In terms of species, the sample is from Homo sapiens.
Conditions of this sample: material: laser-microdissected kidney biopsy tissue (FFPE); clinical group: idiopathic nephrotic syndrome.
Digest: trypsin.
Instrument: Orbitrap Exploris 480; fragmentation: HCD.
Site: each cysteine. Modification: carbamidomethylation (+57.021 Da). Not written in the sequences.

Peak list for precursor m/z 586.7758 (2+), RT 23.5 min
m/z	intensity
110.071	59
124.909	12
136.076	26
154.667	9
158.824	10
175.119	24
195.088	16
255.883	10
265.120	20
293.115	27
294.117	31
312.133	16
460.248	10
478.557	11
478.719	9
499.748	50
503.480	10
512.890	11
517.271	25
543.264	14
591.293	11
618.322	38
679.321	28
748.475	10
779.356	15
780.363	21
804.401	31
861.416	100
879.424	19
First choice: SSHGWTGPSTR (prob. 99%)
Modifications: none; Molecular formula: C49H73N17O17; Calculated monoisotopic mass: 1171.5370 Da; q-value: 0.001; From protein: Filaggrin (FLG, P20930); Observed mass: 1171.537 Da
Peak assignments:
110.071	59	immonium H
124.909	12	?
136.076	26	?
154.667	9	?
158.824	10	?
175.119	24	y1
195.088	16	internal HG
255.883	10	?
265.120	20	?
293.115	27	?
294.117	31	b3-H2O
312.133	16	b3
460.248	10	y4
478.557	11	?
478.719	9	?
499.748	50	y9++
503.480	10	?
512.890	11	?
517.271	25	y5
543.264	14	y10++
591.293	11	?
618.322	38	y6
679.321	28	?
748.475	10	?
779.356	15	?
780.363	21	?
804.401	31	y7
861.416	100	y8
879.424	19	?